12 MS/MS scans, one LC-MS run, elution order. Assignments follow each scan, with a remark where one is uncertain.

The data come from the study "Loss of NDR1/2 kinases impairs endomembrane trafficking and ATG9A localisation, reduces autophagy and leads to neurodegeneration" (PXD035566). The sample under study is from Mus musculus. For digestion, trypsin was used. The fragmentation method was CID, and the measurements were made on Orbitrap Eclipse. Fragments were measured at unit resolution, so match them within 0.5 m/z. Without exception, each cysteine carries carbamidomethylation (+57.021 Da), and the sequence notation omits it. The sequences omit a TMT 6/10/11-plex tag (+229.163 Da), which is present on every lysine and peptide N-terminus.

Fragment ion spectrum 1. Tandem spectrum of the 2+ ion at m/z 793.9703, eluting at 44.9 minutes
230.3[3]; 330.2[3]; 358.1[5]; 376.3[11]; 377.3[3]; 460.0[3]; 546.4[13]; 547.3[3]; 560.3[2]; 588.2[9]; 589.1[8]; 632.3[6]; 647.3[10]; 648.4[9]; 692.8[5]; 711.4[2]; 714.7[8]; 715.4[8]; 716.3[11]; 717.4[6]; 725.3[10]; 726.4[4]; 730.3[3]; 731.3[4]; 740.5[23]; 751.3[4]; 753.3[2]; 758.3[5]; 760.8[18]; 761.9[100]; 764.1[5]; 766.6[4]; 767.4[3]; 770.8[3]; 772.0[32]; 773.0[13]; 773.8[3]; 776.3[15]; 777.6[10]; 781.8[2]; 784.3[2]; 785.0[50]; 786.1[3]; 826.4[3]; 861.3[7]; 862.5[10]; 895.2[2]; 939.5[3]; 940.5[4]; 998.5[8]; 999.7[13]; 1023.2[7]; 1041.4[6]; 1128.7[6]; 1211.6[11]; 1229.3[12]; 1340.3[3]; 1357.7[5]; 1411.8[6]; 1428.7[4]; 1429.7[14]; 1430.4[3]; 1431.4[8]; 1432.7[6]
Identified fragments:
* 330.2 = a1
* 358.1 = b1
* 376.3 = y1
* 377.3 = y1 13C
* 546.4 = y3
* 547.3 = y3 13C
* 560.3 = a3
* 588.2 = b3
* 647.3 = y4
* 725.3 = b4
* 726.4 = b4 13C
* 826.4 = b5
* 939.5 = b6
* 998.5 = y7
* 1211.6 = y9-NH3
Top candidate: QTEHTLTGLK selected as M+1 (99%)
Mods: only the fixed ones
Share of listed intensity explained: 17%
From protein: Fibronectin type III and SPRY domain-containing protein 1 (Fsd1, Q7TPM6)
Stretches of unproven order: T2-E3, G8-L9

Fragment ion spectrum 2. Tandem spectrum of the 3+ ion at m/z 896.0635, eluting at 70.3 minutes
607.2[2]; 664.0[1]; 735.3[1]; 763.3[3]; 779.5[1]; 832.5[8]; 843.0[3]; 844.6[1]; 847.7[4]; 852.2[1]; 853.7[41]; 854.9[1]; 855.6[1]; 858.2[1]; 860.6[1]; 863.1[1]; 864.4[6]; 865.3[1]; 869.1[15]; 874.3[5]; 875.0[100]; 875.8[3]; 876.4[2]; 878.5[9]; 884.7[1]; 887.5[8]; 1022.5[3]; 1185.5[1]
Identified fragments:
* 832.5 = y11++
* 875.0 = b13++
* 1022.5 = b7
Top candidate: NQCFGGEYMGEVFDHM(diox)M(ox)K (10%) or NQCFGGEYM(ox)GEVFDHM(diox)MK (10%) or NQCFGGEYM(ox)GEVFDHMM(diox)K (10%) or none of these (70%)
Too few site-determining ions to place the modification firmly.

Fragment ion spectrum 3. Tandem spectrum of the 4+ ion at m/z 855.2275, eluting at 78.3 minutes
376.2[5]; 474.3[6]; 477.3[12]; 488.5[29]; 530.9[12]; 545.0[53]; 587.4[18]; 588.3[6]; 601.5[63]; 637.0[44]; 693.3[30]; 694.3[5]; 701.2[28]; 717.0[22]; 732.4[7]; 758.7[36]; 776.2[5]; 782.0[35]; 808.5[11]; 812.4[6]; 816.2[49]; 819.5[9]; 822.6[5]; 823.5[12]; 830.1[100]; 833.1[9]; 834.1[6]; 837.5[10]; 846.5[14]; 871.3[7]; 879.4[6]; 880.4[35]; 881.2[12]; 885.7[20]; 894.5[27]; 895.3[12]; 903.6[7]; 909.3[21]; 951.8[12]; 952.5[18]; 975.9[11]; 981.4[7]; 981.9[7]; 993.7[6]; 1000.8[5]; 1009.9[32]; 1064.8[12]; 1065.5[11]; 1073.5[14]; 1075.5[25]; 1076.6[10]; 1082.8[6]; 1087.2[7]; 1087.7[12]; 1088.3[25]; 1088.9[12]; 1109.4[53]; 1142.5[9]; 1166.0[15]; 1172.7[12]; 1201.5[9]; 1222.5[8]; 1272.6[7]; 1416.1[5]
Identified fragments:
* 376.2 = y1
* 477.3 = y2
* 488.5 = b4++
* 545.0 = b5++
* 587.4 = b1
* 601.5 = b6++
* 637.0 = b7++
* 693.3 = y4
* 694.3 = y4 13C
* 701.2 = b8++
* 717.0 = y9++
* 758.7 = b9++
* 782.0 = b14+++
* 808.5 = y5
* 816.2 = b10++
* 819.5 = a3
* 830.1 = y11++
* 879.4 = y6
* 880.4 = b11++
* 894.5 = y12++
* 909.3 = b18+++
* 951.8 = y13++
* 993.7 = b13++
* 1009.9 = y14++
* 1073.5 = y15++
* 1075.5 = y8
* 1076.6 = y8 13C
* 1109.4 = y16++
* 1166.0 = y17++
* 1201.5 = b6
* 1222.5 = y18++
* 1272.6 = b7
* 1416.1 = y21++
Top candidate: KPYQLIAQDN(deam)EPEKPVADSETK (80%) or KPYQLIAQ(deam)DNEPEKPVADSETK (20%)
Too few site-determining ions to place the modification firmly.
From protein: Excitatory amino acid transporter 1 (Slc1a3, P56564)

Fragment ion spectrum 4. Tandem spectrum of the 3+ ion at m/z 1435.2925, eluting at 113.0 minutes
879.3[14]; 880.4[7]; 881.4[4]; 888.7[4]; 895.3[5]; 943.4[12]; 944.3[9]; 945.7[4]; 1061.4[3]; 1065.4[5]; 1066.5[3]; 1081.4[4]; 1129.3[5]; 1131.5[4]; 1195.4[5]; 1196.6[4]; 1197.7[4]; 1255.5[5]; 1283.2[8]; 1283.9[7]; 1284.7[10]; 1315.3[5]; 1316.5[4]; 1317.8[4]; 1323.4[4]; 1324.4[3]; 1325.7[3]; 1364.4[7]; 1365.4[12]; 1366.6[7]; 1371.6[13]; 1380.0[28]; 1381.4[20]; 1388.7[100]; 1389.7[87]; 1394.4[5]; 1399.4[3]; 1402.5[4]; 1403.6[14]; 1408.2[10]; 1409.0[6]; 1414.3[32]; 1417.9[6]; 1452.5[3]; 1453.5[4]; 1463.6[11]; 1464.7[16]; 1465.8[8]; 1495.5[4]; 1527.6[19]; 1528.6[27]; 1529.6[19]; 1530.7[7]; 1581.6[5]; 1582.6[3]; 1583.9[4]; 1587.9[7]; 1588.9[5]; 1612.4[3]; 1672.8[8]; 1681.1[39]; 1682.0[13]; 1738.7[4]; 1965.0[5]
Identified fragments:
* 895.3 = y5
* 943.4 = b6
* 944.3 = b6 13C
* 1061.4 = y16++
* 1081.4 = y7
* 1129.3 = b8
* 1380.0 = y22-NH3++ or y22-H2O++
* 1388.7 = y22++
* 1453.5 = y10
* 1527.6 = b11
* 1587.9 = y25++
* 1681.1 = y27++
Top candidate: M(ox)YCGADGEWLVPIGNCLCNAGHEEQN(deam)GECQACK selected as M+1 (80%) or none of these (20%)

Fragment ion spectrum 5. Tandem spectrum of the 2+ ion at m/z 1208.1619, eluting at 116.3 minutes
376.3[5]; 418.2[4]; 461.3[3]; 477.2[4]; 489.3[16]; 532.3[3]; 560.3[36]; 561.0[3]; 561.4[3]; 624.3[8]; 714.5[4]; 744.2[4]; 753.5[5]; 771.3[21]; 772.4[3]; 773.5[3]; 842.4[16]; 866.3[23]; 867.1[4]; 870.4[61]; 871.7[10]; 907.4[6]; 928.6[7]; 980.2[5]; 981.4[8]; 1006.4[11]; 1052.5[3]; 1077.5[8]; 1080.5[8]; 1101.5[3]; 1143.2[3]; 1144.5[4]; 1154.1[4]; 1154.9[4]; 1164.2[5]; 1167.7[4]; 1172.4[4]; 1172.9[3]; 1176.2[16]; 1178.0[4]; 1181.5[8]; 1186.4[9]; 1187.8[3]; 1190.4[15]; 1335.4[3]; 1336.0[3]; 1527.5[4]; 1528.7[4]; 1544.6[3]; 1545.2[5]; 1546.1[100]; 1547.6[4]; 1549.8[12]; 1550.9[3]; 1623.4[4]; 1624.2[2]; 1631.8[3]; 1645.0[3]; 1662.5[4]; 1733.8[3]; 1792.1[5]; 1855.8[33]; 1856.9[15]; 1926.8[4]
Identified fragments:
* 376.3 = y1
* 418.2 = b2
* 461.3 = a3
* 477.2 = y2
* 489.3 = b3
* 532.3 = a4
* 560.3 = b4
* 624.3 = y3
* 714.5 = b6
* 771.3 = b7
* 772.4 = b7 13C
* 773.5 = y11++
* 842.4 = a8
* 866.3 = y5
* 870.4 = b8
* 928.6 = y15++
* 981.4 = y6
* 1052.5 = a10
* 1080.5 = b10
* 1190.4 = y8-NH3 or b11-H2O
* 1546.1 = y11
* 1549.8 = b14
* 1550.9 = b14 13C
* 1855.8 = y15
* 1856.9 = y15 13C
Top candidate: TSAAPGGVPLQPQ(deam)DLEFTK (70%) or TSAAPGGVPLQ(deam)PQDLEFTK (30%)
Too few site-determining ions to place the modification firmly.
From protein: Cytochrome b-c1 complex subunit 2, mitochondrial (Uqcrc2, Q9DB77)

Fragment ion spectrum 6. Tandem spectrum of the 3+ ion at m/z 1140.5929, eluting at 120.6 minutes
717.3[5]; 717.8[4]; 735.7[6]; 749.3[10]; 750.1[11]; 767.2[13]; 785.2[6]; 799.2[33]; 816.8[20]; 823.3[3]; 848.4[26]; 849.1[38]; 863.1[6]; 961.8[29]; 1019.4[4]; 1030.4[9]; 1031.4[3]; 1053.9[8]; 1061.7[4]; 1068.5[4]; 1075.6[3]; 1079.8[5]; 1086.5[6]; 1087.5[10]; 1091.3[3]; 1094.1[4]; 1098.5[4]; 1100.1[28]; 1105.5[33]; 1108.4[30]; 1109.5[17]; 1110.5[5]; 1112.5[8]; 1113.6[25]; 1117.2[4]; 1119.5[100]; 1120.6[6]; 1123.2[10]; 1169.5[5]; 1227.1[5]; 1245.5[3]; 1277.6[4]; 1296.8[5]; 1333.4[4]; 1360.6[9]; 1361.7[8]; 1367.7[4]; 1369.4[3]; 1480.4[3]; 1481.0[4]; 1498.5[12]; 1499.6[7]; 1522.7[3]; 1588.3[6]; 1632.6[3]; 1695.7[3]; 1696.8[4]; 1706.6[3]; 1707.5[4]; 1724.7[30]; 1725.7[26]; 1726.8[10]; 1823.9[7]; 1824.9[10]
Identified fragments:
* 749.3 = b13++
* 750.1 = y11++
* 799.2 = b14++
* 848.4 = b15++
* 961.8 = y15++ or b17++
* 1019.4 = b9
* 1030.4 = y16++
* 1245.5 = b11
* 1360.6 = b12
* 1361.7 = b12 13C
* 1498.5 = y11
* 1499.6 = y11 13C
* 1522.7 = b27++
* 1695.7 = b15
* 1696.8 = b15 13C
* 1724.7 = y13
* 1725.7 = y13 13C
* 1823.9 = y14
Top candidate: AALAGGTTM(ox)IIDHVVPEP(ox)ESSLTEAYEK (35%) or none of these (65%)

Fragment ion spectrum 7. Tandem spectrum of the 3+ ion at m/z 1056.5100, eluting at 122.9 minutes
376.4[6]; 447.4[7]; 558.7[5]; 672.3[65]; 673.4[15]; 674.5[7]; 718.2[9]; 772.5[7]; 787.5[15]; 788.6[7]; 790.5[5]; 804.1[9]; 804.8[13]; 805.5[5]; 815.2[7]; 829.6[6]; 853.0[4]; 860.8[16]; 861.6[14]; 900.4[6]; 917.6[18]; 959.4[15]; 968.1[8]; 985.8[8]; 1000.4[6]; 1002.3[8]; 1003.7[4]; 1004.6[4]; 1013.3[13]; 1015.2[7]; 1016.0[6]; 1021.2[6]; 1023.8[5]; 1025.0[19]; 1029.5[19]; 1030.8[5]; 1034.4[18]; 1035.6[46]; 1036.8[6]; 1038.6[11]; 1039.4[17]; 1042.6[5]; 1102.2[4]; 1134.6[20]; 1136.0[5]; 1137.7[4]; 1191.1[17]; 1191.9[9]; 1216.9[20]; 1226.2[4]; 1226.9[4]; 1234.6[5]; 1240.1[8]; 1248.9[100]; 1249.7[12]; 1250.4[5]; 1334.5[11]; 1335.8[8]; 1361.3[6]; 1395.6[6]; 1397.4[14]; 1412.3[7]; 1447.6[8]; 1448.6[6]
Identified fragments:
* 376.4 = y1
* 558.7 = b7++
* 672.3 = y4
* 673.4 = y4 13C
* 718.2 = b4
* 787.5 = y5
* 788.6 = y5 13C
* 804.8 = b11++
* 860.8 = b12++
* 900.4 = y6
* 917.6 = b13++
* 959.4 = b14-NH3++ or b14-H2O++
* 968.1 = b14++
* 1002.3 = b6
* 1134.6 = b16++
* 1191.1 = b17++
* 1248.9 = b18++
* 1334.5 = y9
* 1361.3 = b20++
* 1447.6 = y10
* 1448.6 = y10 13C
Top candidate: CVNDM(ox)HNFTNEILTW(diox)DLDPQAK (80%) or CVNDMH(ox)NFTNEILTW(diox)DLDPQAK (10%) or none of these (10%)
Too few site-determining ions to place the modification firmly.
From protein: Reticulon-3 (Rtn3, Q9ES97)

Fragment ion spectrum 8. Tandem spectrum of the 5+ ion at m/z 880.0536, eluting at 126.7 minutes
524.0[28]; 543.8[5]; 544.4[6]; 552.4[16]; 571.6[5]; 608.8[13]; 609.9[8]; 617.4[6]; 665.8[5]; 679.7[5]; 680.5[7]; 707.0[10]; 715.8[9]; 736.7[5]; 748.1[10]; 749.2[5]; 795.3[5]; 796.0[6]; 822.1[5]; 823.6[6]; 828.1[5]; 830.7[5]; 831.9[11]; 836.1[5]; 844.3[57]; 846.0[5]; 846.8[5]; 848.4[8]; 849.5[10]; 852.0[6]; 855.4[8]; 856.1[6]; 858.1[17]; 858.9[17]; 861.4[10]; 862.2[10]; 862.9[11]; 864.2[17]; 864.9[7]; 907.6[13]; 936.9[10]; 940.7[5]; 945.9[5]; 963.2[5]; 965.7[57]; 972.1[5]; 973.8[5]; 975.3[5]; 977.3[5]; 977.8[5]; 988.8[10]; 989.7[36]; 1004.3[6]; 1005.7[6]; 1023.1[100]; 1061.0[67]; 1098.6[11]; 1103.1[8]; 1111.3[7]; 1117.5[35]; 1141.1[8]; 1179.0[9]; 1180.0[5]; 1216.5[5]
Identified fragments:
* 524.0 = b8++
* 552.4 = b9++
* 617.4 = b4
* 844.3 = b6-NH3
* 861.4 = b6
* 907.6 = y20+++
* 965.7 = y22+++
* 989.7 = y23+++
* 1023.1 = y24+++
* 1061.0 = y25+++
* 1098.6 = y26+++
* 1117.5 = y27+++
* 1216.5 = b10
Top candidate: NGESMLNAGLITASSLQEAEQLQREHEQFQHAIEK selected as M+1 (80%) or none of these (20%)

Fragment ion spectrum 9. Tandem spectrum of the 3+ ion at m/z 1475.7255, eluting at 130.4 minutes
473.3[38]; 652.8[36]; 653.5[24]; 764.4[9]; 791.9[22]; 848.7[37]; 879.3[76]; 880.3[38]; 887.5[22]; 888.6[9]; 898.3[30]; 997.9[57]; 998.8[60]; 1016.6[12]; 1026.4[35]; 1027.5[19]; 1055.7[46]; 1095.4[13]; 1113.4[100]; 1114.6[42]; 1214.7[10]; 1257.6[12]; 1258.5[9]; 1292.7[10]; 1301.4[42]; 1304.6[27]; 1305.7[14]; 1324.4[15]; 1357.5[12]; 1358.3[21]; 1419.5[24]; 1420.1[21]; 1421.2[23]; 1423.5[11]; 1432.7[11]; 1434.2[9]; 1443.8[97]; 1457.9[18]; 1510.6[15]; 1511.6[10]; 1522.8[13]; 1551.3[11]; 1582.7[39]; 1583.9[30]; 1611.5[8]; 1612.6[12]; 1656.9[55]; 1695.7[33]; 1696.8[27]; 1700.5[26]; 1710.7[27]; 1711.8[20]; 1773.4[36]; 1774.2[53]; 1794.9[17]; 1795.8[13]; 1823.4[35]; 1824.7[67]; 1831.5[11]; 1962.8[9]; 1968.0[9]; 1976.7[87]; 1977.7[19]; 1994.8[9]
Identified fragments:
* 473.3 = y2
* 652.8 = y7++
* 764.4 = b4
* 791.9 = y9++
* 879.3 = b5
* 880.3 = b5 13C
* 887.5 = y4
* 888.6 = y4 13C
* 997.9 = y13++
* 1016.6 = y5
* 1026.4 = b6
* 1027.5 = b6 13C
* 1055.7 = y14++
* 1095.4 = b7-H2O
* 1113.4 = b7
* 1257.6 = y18++
* 1301.4 = y19++
* 1304.6 = y7
* 1305.7 = y7 13C
* 1357.5 = y20++
* 1457.9 = y22++
* 1510.6 = b11
* 1511.6 = b11 13C
* 1551.3 = y24++
* 1582.7 = y9
* 1583.9 = y9 13C
* 1695.7 = b28-H2O++ or y10
* 1710.7 = b13
* 1711.8 = b13 13C
* 1773.4 = y28++
* 1794.9 = y11
* 1976.7 = b31++
Top candidate: INCFDFSPNGETVISSSDDDSIVLYDCQEGKPK selected as M+1 (70%) or INCFDFSPN(deam)GETVISSSDDDSIVLYDCQEGKPK (25%)
A deamidated peptide is hard to tell from a heavier isotope of the unmodified one.
From protein: WD repeat-containing protein 82 (Wdr82, Q8BFQ4)

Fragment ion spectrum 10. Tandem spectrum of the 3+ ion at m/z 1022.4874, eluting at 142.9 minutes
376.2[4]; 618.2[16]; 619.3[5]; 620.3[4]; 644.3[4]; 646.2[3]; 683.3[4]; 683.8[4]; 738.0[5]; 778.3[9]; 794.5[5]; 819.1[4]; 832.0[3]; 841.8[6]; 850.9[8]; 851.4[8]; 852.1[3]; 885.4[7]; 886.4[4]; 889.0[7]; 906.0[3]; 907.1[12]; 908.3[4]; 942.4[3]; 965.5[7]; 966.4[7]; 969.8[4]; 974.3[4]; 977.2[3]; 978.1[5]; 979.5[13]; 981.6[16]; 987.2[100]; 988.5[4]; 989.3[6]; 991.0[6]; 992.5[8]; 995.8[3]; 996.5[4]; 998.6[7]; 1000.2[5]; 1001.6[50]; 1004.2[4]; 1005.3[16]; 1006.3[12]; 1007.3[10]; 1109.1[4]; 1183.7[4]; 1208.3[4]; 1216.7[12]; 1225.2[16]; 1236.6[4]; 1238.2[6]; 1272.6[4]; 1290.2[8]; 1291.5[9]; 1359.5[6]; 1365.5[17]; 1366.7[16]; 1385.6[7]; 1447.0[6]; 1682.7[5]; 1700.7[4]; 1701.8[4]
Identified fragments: -
Top candidate: no confident match

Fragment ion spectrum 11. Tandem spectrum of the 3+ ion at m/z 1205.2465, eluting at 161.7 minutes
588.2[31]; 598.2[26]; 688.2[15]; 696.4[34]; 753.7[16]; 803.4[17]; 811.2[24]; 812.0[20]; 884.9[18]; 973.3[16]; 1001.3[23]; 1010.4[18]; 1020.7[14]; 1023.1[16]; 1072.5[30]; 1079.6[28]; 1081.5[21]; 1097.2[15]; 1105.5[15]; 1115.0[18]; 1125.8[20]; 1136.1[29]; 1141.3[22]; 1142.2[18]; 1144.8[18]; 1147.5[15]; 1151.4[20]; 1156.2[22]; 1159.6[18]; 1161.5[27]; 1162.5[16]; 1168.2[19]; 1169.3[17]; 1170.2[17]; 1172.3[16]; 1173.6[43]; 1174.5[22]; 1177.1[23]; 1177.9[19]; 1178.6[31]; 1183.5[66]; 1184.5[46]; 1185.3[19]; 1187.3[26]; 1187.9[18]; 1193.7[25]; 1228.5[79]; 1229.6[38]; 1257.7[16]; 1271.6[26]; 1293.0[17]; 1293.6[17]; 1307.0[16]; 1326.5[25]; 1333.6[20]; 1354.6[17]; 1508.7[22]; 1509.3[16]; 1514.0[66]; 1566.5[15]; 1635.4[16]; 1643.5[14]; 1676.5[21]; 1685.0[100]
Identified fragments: -
Top candidate: unassigned

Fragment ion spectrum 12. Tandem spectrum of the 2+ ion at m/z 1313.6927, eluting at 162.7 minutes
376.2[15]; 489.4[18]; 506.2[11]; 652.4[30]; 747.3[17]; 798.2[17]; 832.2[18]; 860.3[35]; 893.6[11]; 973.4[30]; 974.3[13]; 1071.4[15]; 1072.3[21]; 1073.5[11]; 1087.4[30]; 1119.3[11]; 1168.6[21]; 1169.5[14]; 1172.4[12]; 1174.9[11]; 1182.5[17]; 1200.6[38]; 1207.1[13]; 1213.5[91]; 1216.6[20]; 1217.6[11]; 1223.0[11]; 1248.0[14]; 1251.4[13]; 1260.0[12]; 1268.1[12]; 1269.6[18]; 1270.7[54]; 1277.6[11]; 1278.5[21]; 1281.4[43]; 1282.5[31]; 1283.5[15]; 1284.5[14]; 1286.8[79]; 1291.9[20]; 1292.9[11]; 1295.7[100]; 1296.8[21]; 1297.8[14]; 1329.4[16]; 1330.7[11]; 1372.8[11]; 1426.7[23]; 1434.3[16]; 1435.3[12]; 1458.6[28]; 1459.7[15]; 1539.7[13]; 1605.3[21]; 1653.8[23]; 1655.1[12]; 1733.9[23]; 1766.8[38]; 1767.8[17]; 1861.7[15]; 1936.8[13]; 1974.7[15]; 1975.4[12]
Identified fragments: -
Top candidate: no reliable match